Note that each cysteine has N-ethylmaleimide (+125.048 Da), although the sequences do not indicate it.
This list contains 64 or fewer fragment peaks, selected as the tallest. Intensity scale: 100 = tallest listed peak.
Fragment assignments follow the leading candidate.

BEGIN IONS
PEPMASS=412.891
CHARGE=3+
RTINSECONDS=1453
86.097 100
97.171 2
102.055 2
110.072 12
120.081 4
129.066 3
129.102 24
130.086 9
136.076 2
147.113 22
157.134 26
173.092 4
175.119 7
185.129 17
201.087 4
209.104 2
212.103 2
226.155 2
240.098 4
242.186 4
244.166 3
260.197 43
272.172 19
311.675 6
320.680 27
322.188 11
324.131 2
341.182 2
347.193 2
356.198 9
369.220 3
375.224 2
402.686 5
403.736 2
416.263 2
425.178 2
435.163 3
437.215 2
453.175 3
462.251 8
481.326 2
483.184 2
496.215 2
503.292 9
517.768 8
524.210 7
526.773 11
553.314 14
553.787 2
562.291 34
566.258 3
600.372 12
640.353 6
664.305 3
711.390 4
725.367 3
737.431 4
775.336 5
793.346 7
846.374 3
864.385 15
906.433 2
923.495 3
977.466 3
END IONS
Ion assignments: y1 +K at 147.113; y2 +I at 260.197; y3 +D at 375.224; y5 +PK at 600.372; y6 +H at 737.431; y6++ at 369.220; y8 +GE at 923.495; y8++ at 462.251; y9++ +E at 526.773; y10++ +A at 562.291; b2 +IA at 185.129; b9 at 977.466; y1-H2O at 129.102; y1-NH3 at 130.086; y2-H2O at 242.186; y9-H2O++ at 517.768; a2 at 157.134; int(AE-CO) at 173.092; int(AE) at 201.087; int(PK) at 226.155; int(GEH) at 324.131; int(PKD) at 341.182; int(EGEH) at 453.175; immonium L/I at 86.097; immonium E at 102.055; immonium H at 110.072
Candidate sequences:
- IAEGEHPKDIK [very strong, 99%]
PTMs: none
Elemental formula: C54H89N15O18
Intensity explained: 64%
Cleavages seen: 8 of 10
Source protein: dolichyl-diphosphooligosaccharide--protein glycotransferase (Stt3B, Q7KN63)
Protein positions: 656-666
Protein's organism: Drosophila melanogaster
Order taken from the database: G4-E5, P7-K8

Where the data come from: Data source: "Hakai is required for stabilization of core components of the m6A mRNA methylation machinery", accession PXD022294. The biological source of the sample is Drosophila melanogaster. Conditions of this sample: strain: S2R+; material: cells; genotype: control knockdown (lacZ dsRNA). Digestion: trypsin. Instrument = Q Exactive Plus; fragmentation = HCD.